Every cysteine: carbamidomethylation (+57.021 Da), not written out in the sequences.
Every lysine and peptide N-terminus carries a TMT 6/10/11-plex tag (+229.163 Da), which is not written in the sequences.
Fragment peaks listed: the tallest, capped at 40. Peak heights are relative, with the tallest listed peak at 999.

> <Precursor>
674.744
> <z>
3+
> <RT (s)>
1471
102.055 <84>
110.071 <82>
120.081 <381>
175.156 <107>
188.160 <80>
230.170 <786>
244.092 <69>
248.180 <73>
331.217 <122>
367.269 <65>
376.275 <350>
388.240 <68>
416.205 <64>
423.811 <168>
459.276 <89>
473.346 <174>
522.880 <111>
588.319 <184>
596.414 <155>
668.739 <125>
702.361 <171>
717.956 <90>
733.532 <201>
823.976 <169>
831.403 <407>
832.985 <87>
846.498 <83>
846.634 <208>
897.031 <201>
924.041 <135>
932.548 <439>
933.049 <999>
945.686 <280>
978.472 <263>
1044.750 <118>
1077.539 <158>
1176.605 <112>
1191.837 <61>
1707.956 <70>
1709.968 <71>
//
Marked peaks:
| m/z | ion |
|---|---|
| 376.275 | y1 |
| 733.532 | y2 |
| 367.269 | y2^2 |
| 423.811 | y3^2 |
| 945.686 | y4 |
| 473.346 | y4^2 |
| 1044.750 | y5 |
| 522.880 | y5^2 |
| 596.414 | y6^2 |
| 717.956 | y8^2 |
| 331.217 | b1 |
| 388.240 | b2 |
| 459.276 | b3 |
| 588.319 | b4 |
| 702.361 | b5 |
| 831.403 | b6 |
| 978.472 | b7 |
| 1077.539 | b8 |
| 1176.605 | b9 |
| 823.976 | b11^2 |
| 668.739 | p-H2O^3 |
| 244.092 | internal-EN |
| 102.055 | E immonium |
| 120.081 | F immonium |
| 230.170 | tag ion |
Best hit: TGAENEFVVLKK - very strong, 99%
Modifications: only the fixed ones
Share of listed intensity explained: 64%
Backbone bonds with an ion: 11 of 11
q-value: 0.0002
From protein: Type II alpha-keratin IIA (KRT5, Q6PVZ5)
Protein positions: 272-283
Organism: Gallus gallus
Order taken from the database: none

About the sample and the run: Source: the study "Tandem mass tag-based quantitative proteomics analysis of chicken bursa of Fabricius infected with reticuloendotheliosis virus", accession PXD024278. The sample was sourced from Gallus gallus. Experimental condition: strain: specific-pathogen-free chicken; material: bursa of Fabricius; fraction: 5. Digestion: trypsin. Mass spectrometer Q Exactive Plus, fragmentation HCD.